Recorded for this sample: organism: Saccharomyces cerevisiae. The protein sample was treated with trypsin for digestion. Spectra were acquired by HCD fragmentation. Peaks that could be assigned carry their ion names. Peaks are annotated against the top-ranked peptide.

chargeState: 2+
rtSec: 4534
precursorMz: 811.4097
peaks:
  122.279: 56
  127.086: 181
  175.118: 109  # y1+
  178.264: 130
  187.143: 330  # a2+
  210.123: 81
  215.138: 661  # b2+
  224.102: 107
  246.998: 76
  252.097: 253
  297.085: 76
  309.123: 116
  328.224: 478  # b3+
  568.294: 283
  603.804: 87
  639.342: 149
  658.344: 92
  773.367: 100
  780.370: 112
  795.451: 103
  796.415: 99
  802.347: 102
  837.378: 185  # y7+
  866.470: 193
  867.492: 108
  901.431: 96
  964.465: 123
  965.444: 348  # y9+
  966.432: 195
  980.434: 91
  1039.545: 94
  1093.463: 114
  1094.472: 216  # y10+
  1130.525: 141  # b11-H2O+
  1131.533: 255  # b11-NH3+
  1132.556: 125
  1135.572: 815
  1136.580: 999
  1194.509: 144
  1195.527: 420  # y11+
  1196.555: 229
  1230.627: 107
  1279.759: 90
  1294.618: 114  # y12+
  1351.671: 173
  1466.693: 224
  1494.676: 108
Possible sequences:
1. TILVTEGAN(deam)TM(ox)DIAR [85%]
Mods: deamidation on N9 and oxidation on M11; Chemical formula: C67H116N18O26S; Monoisotopic mass: 1620.8029 Da; Intensity explained: 34%; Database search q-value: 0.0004